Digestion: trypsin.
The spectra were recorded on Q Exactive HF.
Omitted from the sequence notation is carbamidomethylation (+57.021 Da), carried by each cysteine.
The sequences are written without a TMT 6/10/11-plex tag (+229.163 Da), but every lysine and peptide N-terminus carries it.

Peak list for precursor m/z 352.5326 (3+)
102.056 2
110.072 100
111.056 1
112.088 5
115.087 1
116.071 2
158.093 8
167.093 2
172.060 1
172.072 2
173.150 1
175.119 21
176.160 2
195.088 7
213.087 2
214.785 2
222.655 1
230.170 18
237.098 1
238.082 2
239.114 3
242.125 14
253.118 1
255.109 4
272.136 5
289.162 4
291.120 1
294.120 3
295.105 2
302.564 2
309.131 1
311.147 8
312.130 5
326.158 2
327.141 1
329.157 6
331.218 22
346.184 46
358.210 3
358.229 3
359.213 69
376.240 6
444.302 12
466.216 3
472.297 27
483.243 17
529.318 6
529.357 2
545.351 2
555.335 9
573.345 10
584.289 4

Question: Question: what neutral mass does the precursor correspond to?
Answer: 1054.576 Da, found by subtracting 1.00728 from the m/z and multiplying the difference by 3.

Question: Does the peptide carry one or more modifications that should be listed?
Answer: Nope.

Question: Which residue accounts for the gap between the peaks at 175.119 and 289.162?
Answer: Delta = 114.043; match: asparagine (N) (residue mass 114.043).

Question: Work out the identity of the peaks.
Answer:
imm(E): 102.056
imm(H): 110.072
imm(R-17): 112.088
y1-17: 158.093
int(HG-28): 167.093
int(GN): 172.072
y1: 175.119
int(HG): 195.088
tag ion: 230.170
int(TH): 239.114
y4^2: 242.125
y2-17: 272.136
y2: 289.162
int(HGN): 309.131
y3-17: 329.157
a1: 331.218
y3: 346.184
b1: 359.213
a2: 444.302
y4-17: 466.216
b2: 472.297
y4: 483.243
a3: 545.351
b3-18: 555.335
b3: 573.345
y5: 584.289

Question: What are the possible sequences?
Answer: EITHGNR (prob. 0.99)

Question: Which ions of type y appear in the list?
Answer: y1, y2, y3, y4 and y5.

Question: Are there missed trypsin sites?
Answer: There are none.